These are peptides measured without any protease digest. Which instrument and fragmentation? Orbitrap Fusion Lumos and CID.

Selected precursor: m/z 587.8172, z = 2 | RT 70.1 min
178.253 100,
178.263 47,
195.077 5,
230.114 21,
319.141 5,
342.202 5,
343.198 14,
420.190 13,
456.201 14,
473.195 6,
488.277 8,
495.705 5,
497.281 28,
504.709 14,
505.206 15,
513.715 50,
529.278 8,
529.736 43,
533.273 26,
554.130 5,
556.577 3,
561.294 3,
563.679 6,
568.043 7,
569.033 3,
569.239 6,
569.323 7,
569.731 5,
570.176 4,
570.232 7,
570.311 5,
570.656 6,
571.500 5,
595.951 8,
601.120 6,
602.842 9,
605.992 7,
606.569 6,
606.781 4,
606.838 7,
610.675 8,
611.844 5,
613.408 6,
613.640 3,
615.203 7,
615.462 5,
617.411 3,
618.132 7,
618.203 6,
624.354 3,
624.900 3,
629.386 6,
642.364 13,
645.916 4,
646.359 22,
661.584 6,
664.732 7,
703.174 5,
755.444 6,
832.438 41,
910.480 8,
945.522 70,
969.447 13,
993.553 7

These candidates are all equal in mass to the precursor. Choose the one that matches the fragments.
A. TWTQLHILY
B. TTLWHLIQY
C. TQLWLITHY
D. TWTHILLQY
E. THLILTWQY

Candidate C, TQLWLITHY. The number of matched b and y ions is 2 for A, 2 for B, 13 for C, 2 for D and 2 for E.

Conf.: 99%
Fragment ions:
  230.114 b2
  319.141 y2
  343.198 b3
  420.190 y3
  488.277 b8-H2O²⁺
  497.281 b8²⁺
  529.278 b4
  533.273 y4
  624.354 b5-H2O
  642.364 b5
  646.359 y5
  755.444 b6
  832.438 y6
  945.522 y7
  993.553 b8